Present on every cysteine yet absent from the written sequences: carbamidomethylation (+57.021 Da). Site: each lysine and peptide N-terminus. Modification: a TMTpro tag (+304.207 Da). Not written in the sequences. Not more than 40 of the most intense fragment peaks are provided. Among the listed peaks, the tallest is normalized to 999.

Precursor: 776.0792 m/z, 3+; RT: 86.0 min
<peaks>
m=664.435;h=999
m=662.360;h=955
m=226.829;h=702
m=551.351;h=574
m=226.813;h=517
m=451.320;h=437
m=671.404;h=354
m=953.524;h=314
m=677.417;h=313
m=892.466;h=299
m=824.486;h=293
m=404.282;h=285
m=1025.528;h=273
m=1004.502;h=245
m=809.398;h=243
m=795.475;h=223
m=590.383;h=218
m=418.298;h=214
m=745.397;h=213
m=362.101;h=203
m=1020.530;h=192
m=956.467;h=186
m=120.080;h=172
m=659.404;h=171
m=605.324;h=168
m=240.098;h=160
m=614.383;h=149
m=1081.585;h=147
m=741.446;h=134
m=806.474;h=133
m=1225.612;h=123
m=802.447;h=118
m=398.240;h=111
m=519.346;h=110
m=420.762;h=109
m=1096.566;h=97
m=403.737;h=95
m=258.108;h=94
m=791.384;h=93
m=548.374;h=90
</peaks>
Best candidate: TIASFQ[Deamidated]QQLSDMGYK
How sure: fairly high, 95%
Mods: deamidation on Q6
Elemental formula: C91[13C]14H166N20[15N]4O32S
Theoretical neutral mass: 2325.2172 Da
Mass error: -0.6 ppm
Matched intensity: 30%
Backbone bonds with an ion: 11 of 14
Order taken from the database: T1-I2, Q8-L9, S10-D11
Annotated peaks:
- y(1), 451.32
- y(2), 614.38
- y(3), 671.40
- y(4), 802.45
- y(6), 1004.50
- b(2), 519.35
- b(3), 590.38
- b(4), 677.42
- b(5), 824.49
- b(6), 953.52
- b(7), 1081.59
- b(4)-H2O, 659.40
- b(5)-H2O, 806.47
- imm F, 120.08

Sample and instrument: Protease used: trypsin. Instrument used: Orbitrap Fusion Lumos.